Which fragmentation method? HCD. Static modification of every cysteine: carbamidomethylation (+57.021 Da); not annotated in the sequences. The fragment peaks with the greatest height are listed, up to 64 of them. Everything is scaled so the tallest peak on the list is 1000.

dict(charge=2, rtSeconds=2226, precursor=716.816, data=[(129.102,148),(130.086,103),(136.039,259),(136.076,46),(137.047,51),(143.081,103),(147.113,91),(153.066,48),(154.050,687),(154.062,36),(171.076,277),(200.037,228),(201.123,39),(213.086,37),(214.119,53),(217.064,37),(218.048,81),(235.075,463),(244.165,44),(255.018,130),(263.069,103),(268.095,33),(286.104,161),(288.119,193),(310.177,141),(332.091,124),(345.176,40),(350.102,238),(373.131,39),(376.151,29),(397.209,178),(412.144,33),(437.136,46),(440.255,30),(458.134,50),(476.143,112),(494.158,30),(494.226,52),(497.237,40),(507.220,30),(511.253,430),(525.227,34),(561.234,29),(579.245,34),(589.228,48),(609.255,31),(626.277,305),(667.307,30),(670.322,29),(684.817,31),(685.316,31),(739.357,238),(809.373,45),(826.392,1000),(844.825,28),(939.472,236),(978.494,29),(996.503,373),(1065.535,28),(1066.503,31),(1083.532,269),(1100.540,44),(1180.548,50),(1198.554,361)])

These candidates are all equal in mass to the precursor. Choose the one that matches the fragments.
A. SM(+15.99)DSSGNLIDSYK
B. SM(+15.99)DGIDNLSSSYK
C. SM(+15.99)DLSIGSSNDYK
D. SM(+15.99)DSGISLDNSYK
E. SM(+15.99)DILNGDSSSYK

D, SM(+15.99)DSGISLDNSYK. Ion types: b and y; matched: 9 for A, 7 for B, 7 for C, 15 for D and 7 for E.

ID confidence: 0.99
Ions assigned: y1-18 = 129.102, y1-17 = 130.086, imm Y = 136.076, y1 = 147.113, b2-64 = 171.076, internal-IS = 201.123, b2-18 = 217.064, b2 = 235.075, internal-M(+15.99)D = 263.069, b3-64 = 286.104, y2 = 310.177, b3-18 = 332.091, internal-SGIS = 345.176, b3 = 350.102, y3 = 397.209, b4 = 437.136, b5-18 = 476.143, b5 = 494.158, y4-17 = 494.226, y4 = 511.253, b6-18 = 589.228, y5-17 = 609.255, y5 = 626.277, p-64^2 = 684.817, p-64^2 M+1 = 685.316, y6 = 739.357, y7-17 = 809.373, y7 = 826.392, y8 = 939.472, y9-18 = 978.494, y9 = 996.503, y10-18 = 1065.535, y10-17 = 1066.503, y10 = 1083.532, y11-18 = 1180.548, y11 = 1198.554